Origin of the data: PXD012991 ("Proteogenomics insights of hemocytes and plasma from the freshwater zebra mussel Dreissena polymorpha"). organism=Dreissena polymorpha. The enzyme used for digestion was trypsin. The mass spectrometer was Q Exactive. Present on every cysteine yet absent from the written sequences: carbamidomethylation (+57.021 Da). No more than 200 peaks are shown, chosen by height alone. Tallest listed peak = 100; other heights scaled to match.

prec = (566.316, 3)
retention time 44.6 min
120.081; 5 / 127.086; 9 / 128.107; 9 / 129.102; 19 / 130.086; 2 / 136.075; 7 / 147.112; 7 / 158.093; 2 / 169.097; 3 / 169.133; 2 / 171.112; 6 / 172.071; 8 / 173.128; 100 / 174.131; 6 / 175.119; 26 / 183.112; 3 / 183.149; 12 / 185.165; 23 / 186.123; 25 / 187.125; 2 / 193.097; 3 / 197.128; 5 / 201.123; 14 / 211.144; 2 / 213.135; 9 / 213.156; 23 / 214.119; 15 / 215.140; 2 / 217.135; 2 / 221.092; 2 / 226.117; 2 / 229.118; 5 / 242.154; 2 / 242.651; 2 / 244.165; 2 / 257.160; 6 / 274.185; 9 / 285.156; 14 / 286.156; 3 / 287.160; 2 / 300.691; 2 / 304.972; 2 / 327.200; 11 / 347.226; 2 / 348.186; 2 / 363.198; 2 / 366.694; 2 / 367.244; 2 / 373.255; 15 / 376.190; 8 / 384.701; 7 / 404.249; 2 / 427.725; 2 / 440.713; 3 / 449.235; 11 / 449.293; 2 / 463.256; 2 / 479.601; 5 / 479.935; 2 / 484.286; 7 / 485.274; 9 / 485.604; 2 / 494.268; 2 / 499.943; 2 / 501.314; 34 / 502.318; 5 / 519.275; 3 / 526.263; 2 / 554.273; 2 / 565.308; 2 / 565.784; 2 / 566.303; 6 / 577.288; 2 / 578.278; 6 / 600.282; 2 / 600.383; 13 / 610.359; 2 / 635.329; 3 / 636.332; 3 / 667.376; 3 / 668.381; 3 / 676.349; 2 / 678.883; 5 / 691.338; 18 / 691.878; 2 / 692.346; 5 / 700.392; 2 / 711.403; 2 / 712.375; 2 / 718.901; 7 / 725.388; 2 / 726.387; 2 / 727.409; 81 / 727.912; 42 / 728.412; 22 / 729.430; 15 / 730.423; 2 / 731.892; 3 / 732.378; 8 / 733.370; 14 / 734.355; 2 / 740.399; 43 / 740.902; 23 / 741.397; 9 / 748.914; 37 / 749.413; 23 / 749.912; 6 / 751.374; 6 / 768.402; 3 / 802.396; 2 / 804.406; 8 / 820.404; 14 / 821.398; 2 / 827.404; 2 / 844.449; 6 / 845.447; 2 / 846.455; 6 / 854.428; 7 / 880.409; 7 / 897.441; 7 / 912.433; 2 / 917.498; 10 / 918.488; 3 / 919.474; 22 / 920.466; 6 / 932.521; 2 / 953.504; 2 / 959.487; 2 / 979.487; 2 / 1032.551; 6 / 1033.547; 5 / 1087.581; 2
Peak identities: no assignments
Candidate: unidentified
Observed mass: 1695.926 Da